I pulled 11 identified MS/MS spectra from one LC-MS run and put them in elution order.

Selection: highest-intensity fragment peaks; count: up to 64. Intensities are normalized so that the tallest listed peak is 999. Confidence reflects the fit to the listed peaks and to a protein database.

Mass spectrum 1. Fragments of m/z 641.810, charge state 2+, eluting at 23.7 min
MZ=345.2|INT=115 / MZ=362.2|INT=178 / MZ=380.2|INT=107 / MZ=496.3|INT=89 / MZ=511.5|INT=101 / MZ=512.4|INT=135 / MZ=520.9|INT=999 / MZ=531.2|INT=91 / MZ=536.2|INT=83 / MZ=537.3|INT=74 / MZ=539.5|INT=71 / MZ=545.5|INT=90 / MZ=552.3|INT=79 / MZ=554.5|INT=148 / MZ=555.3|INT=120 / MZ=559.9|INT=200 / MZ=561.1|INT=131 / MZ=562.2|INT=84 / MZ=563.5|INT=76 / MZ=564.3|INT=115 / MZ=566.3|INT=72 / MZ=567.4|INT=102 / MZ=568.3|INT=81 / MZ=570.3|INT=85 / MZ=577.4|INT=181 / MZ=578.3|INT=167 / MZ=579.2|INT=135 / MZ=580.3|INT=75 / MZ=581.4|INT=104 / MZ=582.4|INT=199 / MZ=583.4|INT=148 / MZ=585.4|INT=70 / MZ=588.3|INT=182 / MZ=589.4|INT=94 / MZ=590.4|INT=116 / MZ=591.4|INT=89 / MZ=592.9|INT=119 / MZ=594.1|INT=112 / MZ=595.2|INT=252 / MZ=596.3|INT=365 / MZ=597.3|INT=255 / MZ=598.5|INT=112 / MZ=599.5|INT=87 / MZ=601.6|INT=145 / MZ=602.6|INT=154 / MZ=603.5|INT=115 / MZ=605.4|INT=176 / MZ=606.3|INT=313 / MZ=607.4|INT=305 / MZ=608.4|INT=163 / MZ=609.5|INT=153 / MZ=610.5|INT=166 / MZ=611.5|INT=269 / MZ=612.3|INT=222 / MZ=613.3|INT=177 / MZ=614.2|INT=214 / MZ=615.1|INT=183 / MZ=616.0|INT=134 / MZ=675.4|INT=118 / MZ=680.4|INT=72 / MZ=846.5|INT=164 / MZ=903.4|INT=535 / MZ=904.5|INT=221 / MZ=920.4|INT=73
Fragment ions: 345.2 is y3 +IGR, 531.2 is y5 +GE, 588.3 is y6 +G, 675.4 is y7 +S, 846.5 is y9 +GN, 903.4 is y10 +G, 520.9 is y11^2 +H, 380.2 is b3 +ELH, 362.2 is b3-18, 590.4 is b6-18, 920.4 is b10-18, 589.4 is y6 13C, 904.5 is y10 13C
Possible sequences: {"ELHGGNSGGEIGR": "99%"}
Matched intensity: 29%

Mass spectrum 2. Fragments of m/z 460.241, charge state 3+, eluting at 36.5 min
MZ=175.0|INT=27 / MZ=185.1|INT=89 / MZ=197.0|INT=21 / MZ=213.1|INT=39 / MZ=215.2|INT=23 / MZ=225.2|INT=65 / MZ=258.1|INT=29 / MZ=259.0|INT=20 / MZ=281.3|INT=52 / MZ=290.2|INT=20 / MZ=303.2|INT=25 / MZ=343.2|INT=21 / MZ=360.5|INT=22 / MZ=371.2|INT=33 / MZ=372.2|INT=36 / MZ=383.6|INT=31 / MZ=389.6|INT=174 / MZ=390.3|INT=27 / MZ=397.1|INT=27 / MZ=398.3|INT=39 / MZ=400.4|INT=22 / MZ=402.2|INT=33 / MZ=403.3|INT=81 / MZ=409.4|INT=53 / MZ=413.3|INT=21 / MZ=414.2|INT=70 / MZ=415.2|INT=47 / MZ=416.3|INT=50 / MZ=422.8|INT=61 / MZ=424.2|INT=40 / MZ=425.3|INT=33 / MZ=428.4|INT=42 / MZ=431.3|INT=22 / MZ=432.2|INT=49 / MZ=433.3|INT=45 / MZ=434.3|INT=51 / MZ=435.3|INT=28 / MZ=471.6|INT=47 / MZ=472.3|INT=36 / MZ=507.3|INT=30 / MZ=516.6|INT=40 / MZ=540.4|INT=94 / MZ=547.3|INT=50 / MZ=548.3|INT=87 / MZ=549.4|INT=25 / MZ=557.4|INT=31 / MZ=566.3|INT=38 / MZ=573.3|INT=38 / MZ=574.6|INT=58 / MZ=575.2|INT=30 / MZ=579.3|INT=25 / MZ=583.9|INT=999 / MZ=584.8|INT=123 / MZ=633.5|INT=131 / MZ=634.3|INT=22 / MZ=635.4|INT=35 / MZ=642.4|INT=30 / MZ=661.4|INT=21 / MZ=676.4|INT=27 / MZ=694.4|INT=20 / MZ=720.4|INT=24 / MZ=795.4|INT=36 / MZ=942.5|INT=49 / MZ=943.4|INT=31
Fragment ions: 303.2 is y2 +KR, 579.3 is y4 +EF, 694.4 is y5 +D, 795.4 is y6 +T, 398.3 is y6^2, 942.5 is y7 +F, 540.4 is y8^2 +H, 583.9 is y9^2 +S, 633.5 is y10^2 +V, 213.1 is b2 +LV, 185.1 is a2, 943.4 is y7 13C
Possible sequences: {"LVSHFTDEFKR": "99%"}
Matched intensity: 42%

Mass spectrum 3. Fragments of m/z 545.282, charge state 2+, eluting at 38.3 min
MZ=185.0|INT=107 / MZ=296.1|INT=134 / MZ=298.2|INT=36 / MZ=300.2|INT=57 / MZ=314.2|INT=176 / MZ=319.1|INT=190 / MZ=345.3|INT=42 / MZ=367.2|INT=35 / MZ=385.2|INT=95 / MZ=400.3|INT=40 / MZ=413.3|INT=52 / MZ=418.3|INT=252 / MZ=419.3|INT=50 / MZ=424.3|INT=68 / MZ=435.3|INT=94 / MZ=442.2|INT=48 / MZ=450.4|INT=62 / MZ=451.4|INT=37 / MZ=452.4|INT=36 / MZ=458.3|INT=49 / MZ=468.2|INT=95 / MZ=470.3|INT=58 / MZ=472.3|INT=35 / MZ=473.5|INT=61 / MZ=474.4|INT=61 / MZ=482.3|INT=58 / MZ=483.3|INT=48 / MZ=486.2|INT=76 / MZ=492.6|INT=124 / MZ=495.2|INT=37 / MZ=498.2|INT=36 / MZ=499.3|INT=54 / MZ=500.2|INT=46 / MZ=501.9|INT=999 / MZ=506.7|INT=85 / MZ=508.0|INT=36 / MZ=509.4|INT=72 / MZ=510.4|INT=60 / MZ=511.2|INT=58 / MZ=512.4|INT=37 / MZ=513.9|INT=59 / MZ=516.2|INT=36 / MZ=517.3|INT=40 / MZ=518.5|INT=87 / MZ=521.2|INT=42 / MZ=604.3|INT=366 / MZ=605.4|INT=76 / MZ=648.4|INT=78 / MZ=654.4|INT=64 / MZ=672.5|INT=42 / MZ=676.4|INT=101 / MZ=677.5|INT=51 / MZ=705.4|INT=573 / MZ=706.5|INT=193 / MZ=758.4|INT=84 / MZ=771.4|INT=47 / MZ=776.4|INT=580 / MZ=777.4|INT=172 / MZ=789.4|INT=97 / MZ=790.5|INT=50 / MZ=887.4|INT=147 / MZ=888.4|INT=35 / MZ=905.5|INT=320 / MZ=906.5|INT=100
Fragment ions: 319.1 is y3 +TAK, 418.3 is y4 +V, 604.3 is y5 +W, 705.4 is y6 +T, 776.4 is y7 +A, 905.5 is y8 +E, 501.9 is y9^2 +P, 185.0 is b2 +SP, 314.2 is b3 +E, 385.2 is b4 +A, 486.2 is b5 +T, 771.4 is b7 +WV, 400.3 is y4-18, 758.4 is y7-18, 887.4 is y8-18, 296.1 is b3-18, 367.2 is b4-18, 468.2 is b5-18, 419.3 is y4 13C, 605.4 is y5 13C, 706.5 is y6 13C, 777.4 is y7 13C, 906.5 is y8 13C
Possible sequences: {"SPEATWVTAK": "99%"}
Matched intensity: 68%

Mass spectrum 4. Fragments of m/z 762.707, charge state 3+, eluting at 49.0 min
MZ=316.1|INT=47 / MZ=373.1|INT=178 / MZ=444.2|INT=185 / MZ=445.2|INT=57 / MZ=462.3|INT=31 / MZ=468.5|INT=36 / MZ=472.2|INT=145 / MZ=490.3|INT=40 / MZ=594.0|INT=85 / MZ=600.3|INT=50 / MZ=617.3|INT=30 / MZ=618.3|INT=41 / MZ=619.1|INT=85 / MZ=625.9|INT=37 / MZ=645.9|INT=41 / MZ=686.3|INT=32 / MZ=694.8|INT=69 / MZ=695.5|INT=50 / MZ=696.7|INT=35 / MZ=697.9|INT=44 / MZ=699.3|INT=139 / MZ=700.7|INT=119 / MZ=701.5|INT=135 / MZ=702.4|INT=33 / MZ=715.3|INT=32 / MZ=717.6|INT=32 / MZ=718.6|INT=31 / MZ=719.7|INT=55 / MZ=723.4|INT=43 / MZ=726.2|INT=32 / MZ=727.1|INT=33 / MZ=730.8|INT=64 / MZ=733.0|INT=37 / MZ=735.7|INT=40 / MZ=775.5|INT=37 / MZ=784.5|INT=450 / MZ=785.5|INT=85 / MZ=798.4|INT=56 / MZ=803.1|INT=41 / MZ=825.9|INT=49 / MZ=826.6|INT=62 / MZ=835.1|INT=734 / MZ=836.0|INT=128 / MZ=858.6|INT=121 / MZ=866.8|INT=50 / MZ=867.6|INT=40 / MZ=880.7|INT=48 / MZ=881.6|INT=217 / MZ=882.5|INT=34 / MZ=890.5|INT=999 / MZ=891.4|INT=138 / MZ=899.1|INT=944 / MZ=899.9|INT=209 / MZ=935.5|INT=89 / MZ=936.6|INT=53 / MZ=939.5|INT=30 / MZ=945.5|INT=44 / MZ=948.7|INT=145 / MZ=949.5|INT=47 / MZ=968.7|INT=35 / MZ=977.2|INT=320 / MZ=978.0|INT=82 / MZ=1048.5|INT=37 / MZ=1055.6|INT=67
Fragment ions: 798.4 is y7, 935.5 is y8 +H, 1048.5 is y9 +I, 625.9 is y11^2 +TT, 699.3 is y12^2 +M[+15.9949], 784.5 is y14^2 +GL, 835.1 is y15^2 +T, 899.1 is y16^2 +Q, 948.7 is y17^2 +V, 977.2 is y18^2 +G, 700.7 is y19^3 +F, 490.3 is b5, 618.3 is b6 +Q, 316.1 is b3-18, 373.1 is b4-18, 472.2 is b5-18, 600.3 is b6-18, 701.5 is b7-18, 936.6 is y8 13C
Possible sequences: {"EGFGVQTGLM[+15.9949]TTIHSYTATQK": "99%"}
Matched intensity: 50%

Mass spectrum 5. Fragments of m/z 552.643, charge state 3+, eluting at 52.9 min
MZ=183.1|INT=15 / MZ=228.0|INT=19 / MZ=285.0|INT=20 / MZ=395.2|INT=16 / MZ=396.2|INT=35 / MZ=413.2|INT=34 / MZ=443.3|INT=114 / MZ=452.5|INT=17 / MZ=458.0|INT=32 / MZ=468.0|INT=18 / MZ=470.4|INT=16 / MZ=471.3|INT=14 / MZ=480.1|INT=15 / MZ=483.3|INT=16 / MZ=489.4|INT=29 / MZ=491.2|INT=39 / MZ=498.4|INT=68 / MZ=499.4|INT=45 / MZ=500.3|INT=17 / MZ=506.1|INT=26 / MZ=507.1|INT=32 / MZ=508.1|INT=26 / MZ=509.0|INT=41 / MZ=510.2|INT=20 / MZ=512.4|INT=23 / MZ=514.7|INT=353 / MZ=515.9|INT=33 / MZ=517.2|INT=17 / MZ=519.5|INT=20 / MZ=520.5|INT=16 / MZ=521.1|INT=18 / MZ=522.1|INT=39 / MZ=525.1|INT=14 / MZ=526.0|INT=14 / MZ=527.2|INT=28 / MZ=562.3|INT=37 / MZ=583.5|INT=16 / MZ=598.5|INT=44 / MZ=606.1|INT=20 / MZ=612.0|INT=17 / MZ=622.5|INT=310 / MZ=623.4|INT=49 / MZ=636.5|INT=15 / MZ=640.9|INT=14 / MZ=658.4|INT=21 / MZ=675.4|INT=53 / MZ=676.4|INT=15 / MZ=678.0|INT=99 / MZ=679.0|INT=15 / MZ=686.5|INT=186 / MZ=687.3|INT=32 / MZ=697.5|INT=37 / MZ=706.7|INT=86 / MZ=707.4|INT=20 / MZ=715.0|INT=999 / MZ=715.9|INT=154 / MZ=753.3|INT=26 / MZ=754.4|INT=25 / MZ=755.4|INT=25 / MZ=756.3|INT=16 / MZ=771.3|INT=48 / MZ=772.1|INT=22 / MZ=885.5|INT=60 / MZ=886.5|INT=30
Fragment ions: 562.3 is y5, 675.4 is y6 +L, 885.5 is y8 +PI, 443.3 is y8^2, 622.5 is y11^2 +MNI, 686.5 is y12^2 +Q, 715.0 is y13^2 +G, 514.7 is y14^3 +L, 413.2 is b5, 706.7 is y13-17^2, 396.2 is b5-17, 527.2 is b6-17, 676.4 is y6 13C, 886.5 is y8 13C
Possible sequences: {"GGLGQMNIPILADKTK": "99%"}
Matched intensity: 62%

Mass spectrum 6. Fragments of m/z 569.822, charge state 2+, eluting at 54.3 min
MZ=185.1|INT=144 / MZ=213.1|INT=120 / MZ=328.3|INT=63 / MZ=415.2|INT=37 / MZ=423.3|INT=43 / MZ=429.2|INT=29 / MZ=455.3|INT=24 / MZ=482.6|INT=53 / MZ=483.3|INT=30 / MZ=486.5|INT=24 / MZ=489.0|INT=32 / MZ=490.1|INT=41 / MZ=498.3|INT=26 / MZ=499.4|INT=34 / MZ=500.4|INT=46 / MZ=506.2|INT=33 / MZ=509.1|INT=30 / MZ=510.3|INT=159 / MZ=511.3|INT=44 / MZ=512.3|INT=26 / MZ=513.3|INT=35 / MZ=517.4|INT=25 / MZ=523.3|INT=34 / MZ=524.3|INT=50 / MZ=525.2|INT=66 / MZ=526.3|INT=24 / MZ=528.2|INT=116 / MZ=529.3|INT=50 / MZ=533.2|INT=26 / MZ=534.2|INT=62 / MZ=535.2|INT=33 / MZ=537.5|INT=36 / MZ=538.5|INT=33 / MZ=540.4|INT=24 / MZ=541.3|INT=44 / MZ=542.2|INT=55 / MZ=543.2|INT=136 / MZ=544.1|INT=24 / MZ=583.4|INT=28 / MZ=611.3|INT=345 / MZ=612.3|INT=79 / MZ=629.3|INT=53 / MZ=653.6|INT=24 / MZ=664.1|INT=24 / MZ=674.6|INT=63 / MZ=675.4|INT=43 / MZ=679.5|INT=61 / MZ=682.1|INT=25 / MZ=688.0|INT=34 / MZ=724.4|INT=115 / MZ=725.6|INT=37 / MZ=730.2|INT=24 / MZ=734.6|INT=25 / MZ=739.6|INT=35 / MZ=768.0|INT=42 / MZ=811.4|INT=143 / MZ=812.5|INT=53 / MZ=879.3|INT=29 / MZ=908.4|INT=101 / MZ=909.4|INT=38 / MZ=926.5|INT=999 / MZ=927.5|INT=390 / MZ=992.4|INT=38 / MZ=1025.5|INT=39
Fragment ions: 423.3 is y3 +YLK, 510.3 is y4 +S, 611.3 is y5 +T, 724.4 is y6 +L, 811.4 is y7 +S, 926.5 is y8 +D, 1025.5 is y9 +V, 213.1 is b2 +LV, 328.3 is b3 +D, 415.2 is b4 +S, 528.2 is b5 +L, 629.3 is b6 +T, 879.3 is b8 +SY, 908.4 is y8-18, 185.1 is a2, 511.3 is y4 13C, 529.3 is b5 13C, 612.3 is y5 13C, 812.5 is y7 13C, 927.5 is y8 13C
Possible sequences: {"LVDSLTSYLK": "99%"}
Matched intensity: 65%

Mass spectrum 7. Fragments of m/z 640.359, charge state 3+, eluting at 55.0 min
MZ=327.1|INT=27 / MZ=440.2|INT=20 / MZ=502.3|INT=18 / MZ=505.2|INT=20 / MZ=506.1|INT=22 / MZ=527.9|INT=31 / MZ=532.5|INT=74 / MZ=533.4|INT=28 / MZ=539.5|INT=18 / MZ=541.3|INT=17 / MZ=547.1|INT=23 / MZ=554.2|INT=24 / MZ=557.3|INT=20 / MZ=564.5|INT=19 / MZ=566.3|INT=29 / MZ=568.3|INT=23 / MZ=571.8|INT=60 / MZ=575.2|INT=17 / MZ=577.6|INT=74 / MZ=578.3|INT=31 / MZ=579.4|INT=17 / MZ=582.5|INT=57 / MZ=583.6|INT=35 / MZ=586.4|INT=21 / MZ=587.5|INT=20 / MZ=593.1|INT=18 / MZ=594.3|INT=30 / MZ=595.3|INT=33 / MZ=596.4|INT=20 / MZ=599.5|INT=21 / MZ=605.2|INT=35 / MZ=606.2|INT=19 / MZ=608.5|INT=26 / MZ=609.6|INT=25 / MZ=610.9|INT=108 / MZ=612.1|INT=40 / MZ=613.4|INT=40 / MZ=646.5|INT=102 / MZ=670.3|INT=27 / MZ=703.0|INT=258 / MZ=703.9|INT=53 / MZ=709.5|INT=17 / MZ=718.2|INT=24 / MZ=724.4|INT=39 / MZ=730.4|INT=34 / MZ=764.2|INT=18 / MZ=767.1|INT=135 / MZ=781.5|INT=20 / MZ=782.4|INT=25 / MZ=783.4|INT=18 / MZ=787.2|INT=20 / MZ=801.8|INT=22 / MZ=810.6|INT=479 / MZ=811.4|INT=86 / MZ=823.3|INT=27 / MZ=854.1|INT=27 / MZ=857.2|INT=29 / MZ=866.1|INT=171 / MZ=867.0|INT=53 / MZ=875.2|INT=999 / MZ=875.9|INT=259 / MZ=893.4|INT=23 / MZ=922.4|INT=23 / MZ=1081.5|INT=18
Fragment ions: 586.4 is y5, 582.5 is y10^2, 646.5 is y11^2 +Q, 703.0 is y12^2 +L, 767.1 is y13^2 +Q, 810.6 is y14^2 +S, 875.2 is y15^2 +E, 866.1 is y15-18^2, 610.9 is y16-18^3
Possible sequences: {"AVESQLQVYSEVIGLRK": "99%"}
Matched intensity: 56%

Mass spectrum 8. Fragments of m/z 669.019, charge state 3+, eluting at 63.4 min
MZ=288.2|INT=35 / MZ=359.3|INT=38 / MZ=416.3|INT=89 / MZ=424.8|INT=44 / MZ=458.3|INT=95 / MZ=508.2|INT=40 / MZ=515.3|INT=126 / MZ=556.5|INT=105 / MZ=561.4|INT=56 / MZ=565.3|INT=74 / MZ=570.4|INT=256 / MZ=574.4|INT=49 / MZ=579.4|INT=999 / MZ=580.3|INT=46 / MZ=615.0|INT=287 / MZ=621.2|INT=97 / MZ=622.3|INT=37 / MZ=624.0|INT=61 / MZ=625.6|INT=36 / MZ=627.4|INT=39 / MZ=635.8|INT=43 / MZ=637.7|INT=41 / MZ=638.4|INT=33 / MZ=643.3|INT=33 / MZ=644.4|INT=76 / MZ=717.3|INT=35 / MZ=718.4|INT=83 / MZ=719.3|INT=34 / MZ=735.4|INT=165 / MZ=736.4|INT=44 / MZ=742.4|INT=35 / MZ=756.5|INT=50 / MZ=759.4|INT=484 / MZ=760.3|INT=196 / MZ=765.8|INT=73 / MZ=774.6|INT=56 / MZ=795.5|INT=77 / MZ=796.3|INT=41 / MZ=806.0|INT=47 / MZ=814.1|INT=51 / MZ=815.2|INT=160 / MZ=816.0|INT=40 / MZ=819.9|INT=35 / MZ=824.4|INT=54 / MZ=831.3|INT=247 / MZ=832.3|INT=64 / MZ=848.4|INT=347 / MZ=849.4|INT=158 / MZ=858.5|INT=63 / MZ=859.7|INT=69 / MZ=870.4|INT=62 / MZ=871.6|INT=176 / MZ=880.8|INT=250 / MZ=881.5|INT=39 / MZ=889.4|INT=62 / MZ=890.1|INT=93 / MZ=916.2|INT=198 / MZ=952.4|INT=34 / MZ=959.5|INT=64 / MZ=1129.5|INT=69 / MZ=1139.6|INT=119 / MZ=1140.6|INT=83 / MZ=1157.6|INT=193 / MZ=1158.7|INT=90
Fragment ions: 288.2 is y2 +LR, 416.3 is y3 +Q, 515.3 is y4 +V, 644.4 is y5 +E, 759.4 is y6 +D, 858.5 is y7 +V, 959.5 is y8 +T, 1157.6 is y10 +PT, 579.4 is y10^2, 635.8 is y11^2 +I, 774.6 is y13^2 +NY, 889.4 is y15^2 +MV, 458.3 is b4, 735.4 is b6 +NY, 848.4 is b7 +I, 574.4 is b10^2 +PTT, 624.0 is b11^2 +V, 795.5 is b14^2 +DEV, 916.2 is b16^2 +QL, 742.4 is y6-17, 1139.6 is y10-18, 570.4 is y10-18^2, 815.2 is y14-18^2, 718.4 is b6-17, 831.3 is b7-17, 615.0 is b11-18^2, 719.3 is b6-17 13C, 736.4 is b6 13C, 760.3 is y6 13C, 832.3 is b7-17 13C, 849.4 is b7 13C, 1140.6 is y10-18 13C, 1158.7 is y10 13C
Possible sequences: {"NLMVNYIPTTVDEVQLR": "99%"}
Matched intensity: 73%

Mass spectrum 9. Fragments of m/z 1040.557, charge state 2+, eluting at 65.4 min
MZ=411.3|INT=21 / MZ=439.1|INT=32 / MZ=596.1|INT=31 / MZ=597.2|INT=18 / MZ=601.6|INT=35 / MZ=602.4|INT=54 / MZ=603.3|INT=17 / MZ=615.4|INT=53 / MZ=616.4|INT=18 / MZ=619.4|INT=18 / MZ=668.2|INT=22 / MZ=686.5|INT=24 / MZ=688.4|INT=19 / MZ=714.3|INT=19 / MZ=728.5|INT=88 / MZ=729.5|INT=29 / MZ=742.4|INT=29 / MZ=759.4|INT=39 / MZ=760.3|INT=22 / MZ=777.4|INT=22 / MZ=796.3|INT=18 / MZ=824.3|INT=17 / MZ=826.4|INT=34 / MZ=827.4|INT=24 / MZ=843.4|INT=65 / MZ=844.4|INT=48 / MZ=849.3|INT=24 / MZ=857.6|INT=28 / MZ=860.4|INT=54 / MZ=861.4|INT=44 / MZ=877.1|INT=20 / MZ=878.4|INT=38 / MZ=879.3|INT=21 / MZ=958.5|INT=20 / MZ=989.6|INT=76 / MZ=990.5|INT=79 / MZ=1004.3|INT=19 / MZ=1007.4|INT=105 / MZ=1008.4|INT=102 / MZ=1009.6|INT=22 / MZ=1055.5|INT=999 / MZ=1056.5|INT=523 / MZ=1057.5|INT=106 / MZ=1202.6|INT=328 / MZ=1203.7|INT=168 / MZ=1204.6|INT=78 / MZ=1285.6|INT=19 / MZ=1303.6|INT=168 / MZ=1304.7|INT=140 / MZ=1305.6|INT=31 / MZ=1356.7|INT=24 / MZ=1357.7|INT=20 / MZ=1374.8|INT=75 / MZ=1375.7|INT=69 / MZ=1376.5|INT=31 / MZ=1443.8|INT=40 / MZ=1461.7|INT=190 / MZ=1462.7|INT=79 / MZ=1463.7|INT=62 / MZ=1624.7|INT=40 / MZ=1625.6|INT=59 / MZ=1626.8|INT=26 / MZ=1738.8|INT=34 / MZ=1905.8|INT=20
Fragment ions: 615.4 is y5, 728.5 is y6 +I, 857.6 is y7 +E, 958.5 is y8 +T, 1055.5 is y9 +P, 1202.6 is y10 +F, 1303.6 is y11 +T, 1374.8 is y12 +A, 1461.7 is y13 +S, 1624.7 is y14 +Y, 777.4 is b7, 878.4 is b8 +T, 1905.8 is b17, 1285.6 is y11-18, 1356.7 is y12-18, 1443.8 is y13-18, 439.1 is b4-17, 688.4 is b6-18, 759.4 is b7-18, 860.4 is b8-18, 1007.4 is b9-18, 616.4 is y5 13C, 729.5 is y6 13C, 879.3 is b8 13C, 1056.5 is y9 13C, 1203.7 is y10 13C, 1304.7 is y11 13C, 1375.7 is y12 13C, 1462.7 is y13 13C
Possible sequences: {"QTLLYSATFPTEIQQLAR": "99%"}
Matched intensity: 72%

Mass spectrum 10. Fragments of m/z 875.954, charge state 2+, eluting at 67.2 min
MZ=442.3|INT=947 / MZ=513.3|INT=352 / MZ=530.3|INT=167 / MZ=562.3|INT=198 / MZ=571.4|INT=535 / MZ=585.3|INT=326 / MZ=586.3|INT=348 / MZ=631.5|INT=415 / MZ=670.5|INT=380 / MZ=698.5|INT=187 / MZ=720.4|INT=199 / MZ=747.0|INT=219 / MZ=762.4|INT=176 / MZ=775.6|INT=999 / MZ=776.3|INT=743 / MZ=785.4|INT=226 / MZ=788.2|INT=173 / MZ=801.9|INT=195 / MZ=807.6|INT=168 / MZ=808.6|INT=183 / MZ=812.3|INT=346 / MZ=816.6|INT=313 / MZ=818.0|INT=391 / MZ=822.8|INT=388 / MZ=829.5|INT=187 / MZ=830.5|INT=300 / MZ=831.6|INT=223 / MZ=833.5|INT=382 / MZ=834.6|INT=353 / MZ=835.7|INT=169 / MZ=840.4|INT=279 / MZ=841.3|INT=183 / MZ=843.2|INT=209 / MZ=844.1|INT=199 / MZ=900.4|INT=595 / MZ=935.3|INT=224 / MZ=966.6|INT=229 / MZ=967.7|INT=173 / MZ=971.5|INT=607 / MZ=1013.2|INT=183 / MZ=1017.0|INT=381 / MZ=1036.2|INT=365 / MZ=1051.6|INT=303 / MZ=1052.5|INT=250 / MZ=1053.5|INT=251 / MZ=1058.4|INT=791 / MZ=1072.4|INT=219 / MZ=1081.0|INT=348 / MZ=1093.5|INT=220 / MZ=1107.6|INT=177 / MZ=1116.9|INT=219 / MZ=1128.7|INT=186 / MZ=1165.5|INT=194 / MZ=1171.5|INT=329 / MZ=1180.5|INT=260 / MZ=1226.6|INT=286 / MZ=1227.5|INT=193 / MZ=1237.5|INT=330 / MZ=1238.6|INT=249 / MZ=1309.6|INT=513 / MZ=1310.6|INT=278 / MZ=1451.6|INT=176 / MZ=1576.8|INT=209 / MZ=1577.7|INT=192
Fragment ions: 442.3 is y4, 571.4 is y5 +E, 670.5 is y6 +V, 785.4 is y7 +D, 900.4 is y8 +D, 971.5 is y9 +A, 1058.4 is y10 +S, 1171.5 is y11 +L, 586.3 is y11^2, 840.4 is y15^2, 966.6 is b9, 1180.5 is b11 +DV, 1309.6 is b12 +E, 1576.8 is b15 +PAV, 562.3 is b5-18, 762.4 is b7-18, 833.5 is b8-18, 1053.5 is a10, 967.7 is b9 13C, 1310.6 is b12 13C, 1577.7 is b15 13C
Possible sequences: {"AFLTFLSADDVEPAVR": "99%"}
Matched intensity: 40%

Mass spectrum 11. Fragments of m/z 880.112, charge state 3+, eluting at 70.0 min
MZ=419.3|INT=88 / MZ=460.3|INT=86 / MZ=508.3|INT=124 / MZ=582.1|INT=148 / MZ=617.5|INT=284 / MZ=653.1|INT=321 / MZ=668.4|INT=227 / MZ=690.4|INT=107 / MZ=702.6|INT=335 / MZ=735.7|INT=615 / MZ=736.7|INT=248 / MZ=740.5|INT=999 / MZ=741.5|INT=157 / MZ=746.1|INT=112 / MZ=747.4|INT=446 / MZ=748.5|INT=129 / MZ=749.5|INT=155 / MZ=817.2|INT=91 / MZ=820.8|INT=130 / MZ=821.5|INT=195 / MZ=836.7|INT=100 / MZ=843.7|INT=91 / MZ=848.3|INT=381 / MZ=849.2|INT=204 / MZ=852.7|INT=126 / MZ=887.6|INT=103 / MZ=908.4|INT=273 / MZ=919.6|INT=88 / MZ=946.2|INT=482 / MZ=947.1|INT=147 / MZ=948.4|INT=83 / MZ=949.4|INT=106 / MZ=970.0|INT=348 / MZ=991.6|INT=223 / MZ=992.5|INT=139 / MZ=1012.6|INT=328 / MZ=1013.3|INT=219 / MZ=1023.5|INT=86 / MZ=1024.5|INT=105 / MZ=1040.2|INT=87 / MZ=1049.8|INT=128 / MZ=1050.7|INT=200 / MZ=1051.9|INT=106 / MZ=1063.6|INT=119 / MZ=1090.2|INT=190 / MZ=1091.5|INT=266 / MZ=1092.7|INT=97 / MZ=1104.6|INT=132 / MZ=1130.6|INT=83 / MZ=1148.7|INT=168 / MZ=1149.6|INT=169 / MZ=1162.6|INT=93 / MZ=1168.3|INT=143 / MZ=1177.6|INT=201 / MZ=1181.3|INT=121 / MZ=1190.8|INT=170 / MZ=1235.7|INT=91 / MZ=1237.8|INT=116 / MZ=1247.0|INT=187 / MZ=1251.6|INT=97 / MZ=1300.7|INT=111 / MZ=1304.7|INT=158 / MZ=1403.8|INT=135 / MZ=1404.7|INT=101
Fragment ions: 460.3 is y4, 690.4 is y6 +ET, 747.4 is y7 +G, 848.3 is y8 +T, 919.6 is y9 +A, 1091.5 is y11 +GD, 1235.7 is y13 +SG, 1177.6 is y25^2, 1162.6 is b12, 1304.7 is b14 +AA, 653.1 is b14^2, 1403.8 is b15 +V, 702.6 is b15^2, 746.1 is b16^2 +S, 1090.2 is b24^2, 1130.6 is y12-18, 1237.8 is b27-18^2, 1148.7 is y12 or y24^2, 748.5 is y7 13C, 849.2 is y8 13C, 1092.7 is y11 13C, 1404.7 is b15 13C
Possible sequences: {"DAVGGNSYSLVVAAVSGGDATGETSILK": "90%"}
Matched intensity: 32%

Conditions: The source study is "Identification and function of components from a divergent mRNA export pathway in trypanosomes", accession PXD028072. Biological source: Trypanosoma cruzi Dm28c. Affinity-purified proteins were run into 4–12% NuPAGE gel, silver-stained, excised and digested in-gel with trypsin; peptides were analysed by nano LC-MS/MS on C18 with an Orbitrap (data-dependent CID). Conditions of this sample: strain: Dm28c; treatment: pull-down bait TcSub2. Proteins were cut into peptides with trypsin. The data come from LTQ Orbitrap XL ETD. Fragment m/z values are accurate only to about 0.5.